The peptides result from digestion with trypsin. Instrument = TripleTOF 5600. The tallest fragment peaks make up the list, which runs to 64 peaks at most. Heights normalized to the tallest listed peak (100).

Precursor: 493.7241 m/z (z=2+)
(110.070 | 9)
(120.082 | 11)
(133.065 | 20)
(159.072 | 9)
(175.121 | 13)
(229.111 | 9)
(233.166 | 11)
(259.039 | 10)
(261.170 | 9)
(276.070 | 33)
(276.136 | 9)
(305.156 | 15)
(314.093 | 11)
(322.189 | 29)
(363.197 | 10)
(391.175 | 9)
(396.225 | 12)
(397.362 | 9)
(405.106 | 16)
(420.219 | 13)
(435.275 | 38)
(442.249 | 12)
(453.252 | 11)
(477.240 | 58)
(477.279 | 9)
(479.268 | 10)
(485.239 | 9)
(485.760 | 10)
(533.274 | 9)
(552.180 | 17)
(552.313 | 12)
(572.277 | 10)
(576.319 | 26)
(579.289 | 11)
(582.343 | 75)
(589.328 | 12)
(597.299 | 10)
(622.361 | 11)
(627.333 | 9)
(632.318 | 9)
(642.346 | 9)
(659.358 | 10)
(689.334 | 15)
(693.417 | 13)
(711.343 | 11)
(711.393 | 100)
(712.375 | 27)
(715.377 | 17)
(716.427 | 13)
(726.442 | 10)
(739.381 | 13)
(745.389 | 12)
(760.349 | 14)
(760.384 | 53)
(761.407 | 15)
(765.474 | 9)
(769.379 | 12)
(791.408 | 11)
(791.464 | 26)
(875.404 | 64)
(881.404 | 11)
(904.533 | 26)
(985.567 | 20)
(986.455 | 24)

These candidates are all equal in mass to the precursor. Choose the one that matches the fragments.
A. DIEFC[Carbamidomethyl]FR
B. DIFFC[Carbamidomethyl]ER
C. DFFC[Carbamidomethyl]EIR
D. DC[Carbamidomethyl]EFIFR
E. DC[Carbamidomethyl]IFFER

Best fit: D
b and y ions matched in the spectrum: 2 for A, 1 for B, 1 for C, 8 for D and 3 for E.

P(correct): 95%
Fragment matches: 120.082 [Imm-F], 175.121 [y1], 276.070 [b2], 305.156 [y2-NH3], 322.189 [y2], 405.106 [b3], 435.275 [y3], 552.180 [b4], 582.343 [y4], 711.393 [y5]